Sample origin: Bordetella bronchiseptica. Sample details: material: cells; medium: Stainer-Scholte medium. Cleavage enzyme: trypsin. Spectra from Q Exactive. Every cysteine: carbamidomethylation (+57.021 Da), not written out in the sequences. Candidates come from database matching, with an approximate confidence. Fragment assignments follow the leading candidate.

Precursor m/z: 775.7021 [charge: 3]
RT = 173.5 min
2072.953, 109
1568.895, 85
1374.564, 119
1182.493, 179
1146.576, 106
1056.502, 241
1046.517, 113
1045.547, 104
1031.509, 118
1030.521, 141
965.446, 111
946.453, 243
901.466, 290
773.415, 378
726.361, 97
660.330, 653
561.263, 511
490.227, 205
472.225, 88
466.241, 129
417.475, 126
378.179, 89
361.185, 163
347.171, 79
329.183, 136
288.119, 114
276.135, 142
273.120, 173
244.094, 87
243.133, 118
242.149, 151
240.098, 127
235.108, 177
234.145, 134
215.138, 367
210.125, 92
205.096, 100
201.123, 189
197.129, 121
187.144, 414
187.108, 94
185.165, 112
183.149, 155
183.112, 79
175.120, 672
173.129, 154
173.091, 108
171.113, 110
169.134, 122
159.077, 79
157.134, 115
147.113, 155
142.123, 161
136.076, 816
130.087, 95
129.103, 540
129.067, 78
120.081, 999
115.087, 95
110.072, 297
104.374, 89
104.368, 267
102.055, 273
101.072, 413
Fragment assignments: y1 +R = 175.120, y3 +AD = 361.185, y4 +E = 490.227, y5 +A = 561.263, y6 +V = 660.330, y7 +L = 773.415, y8 +Q = 901.466, y9 +E = 1030.521, b2 +M(ox)K = 276.135, b11 = 1182.493, y2-NH3 = 273.120, internal TAD = 288.119, immonium Q = 101.072, immonium E = 102.055
Candidates: {"M(ox)KNESSTTTADLEQLVAEADR": 0.99}
Elemental formula: C93H157N27O40S; Monoisotopic mass: 2324.0802 Da; Mass error: +1.8 ppm; Intensity explained: 33%; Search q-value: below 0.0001; From protein: TRAP transporter, 4TM/12TM fusion protein (L490_3056, A0ABR4RC04); Measured neutral mass: 2324.084 Da